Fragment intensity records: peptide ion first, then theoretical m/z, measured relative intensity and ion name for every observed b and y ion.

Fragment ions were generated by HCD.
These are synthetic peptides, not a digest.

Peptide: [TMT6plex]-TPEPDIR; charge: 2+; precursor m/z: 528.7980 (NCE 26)
288.203 100 [y2]
769.393 88 [b5]
557.313 10 [b3]
331.218 9 [b1]
500.283 7 [y4]
726.378 6 [y6]
175.119 3 [y1]
882.477 2 [b6]

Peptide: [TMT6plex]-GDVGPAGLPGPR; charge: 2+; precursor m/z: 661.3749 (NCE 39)
402.219 100 [b2]
783.420 51 [b7]
920.531 42 [y10]
426.246 35 [y4]
896.504 30 [b8]
558.308 28 [b4]
821.463 25 [y9]
501.287 22 [b3]
764.441 12 [y8]
287.192 10 [b1]
726.398 10 [b6]
175.119 9 [y1]
272.172 7 [y2]
596.352 6 [y6]
539.330 5 [y5]
1035.558 5 [y11]
1050.578 4 [b10]
329.193 3 [y3]
655.361 2 [b5]
667.389 2 [y7]

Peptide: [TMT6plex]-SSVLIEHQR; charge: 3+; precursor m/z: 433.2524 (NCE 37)
503.303 100 [b3]
404.234 62 [b2]
569.279 54 [y4]
616.387 50 [b4]
175.119 43 [y1]
440.236 42 [y3]
682.363 31 [y5]
303.178 17 [y2]
220.622 15 [y3²⁺]
317.202 8 [b1]
795.447 8 [y6]
729.471 6 [b5]
858.513 3 [b6]
341.685 2 [y5²⁺]

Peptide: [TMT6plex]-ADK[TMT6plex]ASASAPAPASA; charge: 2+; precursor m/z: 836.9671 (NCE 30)
664.882 100 [b10²⁺]
345.177 61 [y4]
580.837 45 [b8²⁺]
748.927 32 [b12²⁺]
1160.668 26 [b8]
513.267 24 [y6]
1328.757 24 [b10]
629.354 16 [y12²⁺]
792.443 16 [b13²⁺]
545.319 11 [b7²⁺]
1089.630 10 [b7]
416.234 7 [b2]
713.409 6 [b11²⁺]
584.304 5 [y7]
1002.598 5 [b6]
177.087 4 [y2]
1257.720 4 [b9]
844.529 3 [b4]
248.124 2 [y3]
931.561 2 [b5]
301.207 1 [b1]